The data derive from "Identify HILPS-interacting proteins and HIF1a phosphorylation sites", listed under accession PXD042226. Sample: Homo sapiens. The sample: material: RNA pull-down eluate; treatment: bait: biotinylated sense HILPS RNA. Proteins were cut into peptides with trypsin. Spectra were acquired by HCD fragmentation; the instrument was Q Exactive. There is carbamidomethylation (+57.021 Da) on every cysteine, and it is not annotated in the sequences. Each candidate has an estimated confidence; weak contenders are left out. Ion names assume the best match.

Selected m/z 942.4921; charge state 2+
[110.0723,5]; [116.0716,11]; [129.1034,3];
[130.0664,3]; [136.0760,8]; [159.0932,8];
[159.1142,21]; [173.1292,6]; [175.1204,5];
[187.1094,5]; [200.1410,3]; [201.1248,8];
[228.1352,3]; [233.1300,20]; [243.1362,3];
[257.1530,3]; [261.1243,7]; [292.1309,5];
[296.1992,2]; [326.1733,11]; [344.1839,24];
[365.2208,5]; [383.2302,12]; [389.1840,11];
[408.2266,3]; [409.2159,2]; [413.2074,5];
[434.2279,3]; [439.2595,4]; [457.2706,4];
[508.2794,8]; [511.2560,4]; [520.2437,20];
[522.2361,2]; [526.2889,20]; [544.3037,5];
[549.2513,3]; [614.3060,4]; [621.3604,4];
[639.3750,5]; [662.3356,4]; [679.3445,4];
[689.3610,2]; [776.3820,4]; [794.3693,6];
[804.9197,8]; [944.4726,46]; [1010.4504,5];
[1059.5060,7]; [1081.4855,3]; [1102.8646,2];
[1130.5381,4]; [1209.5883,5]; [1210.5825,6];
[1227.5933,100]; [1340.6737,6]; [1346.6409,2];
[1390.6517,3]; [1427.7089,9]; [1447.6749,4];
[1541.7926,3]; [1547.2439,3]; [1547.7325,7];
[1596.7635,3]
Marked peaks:
* 434.23 = y4+
* 549.25 = y5+ +D
* 662.34 = y6+ +L
* 776.38 = y7+ +N
* 944.47 = y9+ +PA
* 1059.51 = y10+ +D
* 1130.54 = y11+ +A
* 1227.59 = y12+ +P
* 614.31 = y12++
* 1340.67 = y13+ +I
* 1427.71 = y14+ +S
* 201.12 = b2+ +TV
* 344.18 = b3+ +E(+14.02)
* 457.27 = b4+ +L
* 544.30 = b5+ +S
* 129.10 = y1-H2O+
* 200.14 = y2-H2O+
* 1209.59 = y12-H2O+
* 1210.58 = y12-NH3+
* 326.17 = b3-H2O+
* 439.26 = b4-H2O+
* 526.29 = b5-H2O+
* 639.38 = b6-H2O+
* 173.13 = a2+
* 228.14 = int. NL
* 243.14 = int. VE(+14.02)
* 257.15 = int. E(+14.02)L
* 511.26 = int. PANLD
Sequences that fit:
  TVE(+14.02)LSIPADPANLDSEAK	fairly confident
Calculated monoisotopic mass: 1882.9524 Da | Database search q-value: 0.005 | Protein: Acetyl-CoA carboxylase 1 (ACACA, Q13085) | Position in protein: 1992-2009 | Organism: Homo sapiens | Measured neutral mass: 1882.970 Da